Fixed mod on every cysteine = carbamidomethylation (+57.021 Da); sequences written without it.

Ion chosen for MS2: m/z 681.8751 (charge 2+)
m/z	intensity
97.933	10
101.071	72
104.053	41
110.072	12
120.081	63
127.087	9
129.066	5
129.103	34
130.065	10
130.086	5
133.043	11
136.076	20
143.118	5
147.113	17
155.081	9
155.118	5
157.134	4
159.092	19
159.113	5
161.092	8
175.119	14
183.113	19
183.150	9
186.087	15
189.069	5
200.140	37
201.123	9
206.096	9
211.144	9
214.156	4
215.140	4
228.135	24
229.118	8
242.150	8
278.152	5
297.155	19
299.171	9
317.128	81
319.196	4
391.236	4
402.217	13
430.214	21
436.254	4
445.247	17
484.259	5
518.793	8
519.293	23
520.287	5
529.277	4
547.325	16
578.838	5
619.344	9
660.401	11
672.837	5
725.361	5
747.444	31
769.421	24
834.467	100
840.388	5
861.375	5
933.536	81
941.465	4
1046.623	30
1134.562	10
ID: MGQIVSSITASLR (confident, 99%)
Modifications: none
Elemental formula: C57H103N17O19S
Precursor mass error: +1.4 ppm
Backbone bonds with an ion: 8 of 12
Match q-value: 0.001
Cleavage: one end was not made by the enzyme
Peaks accounted for:
ion	m/z
y1+ +R	175.119
y5+	547.325
y6+ +I	660.401
y7+ +S	747.444
y8+ +S	834.467
y9+ +V	933.536
y10+ +I	1046.623
b2+ +MG	189.069
b3+ +Q	317.128
b4+ +I	430.214
b5+ +V	529.277
y11-H2O++	578.838
a4+	402.217
internal GQI	299.171
Q immonium	101.071
M immonium	104.053

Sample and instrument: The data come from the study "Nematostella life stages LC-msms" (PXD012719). The sample analysed here came from Nematostella vectensis. Digestion of the proteins employed trypsin. Acquired on Q Exactive with HCD.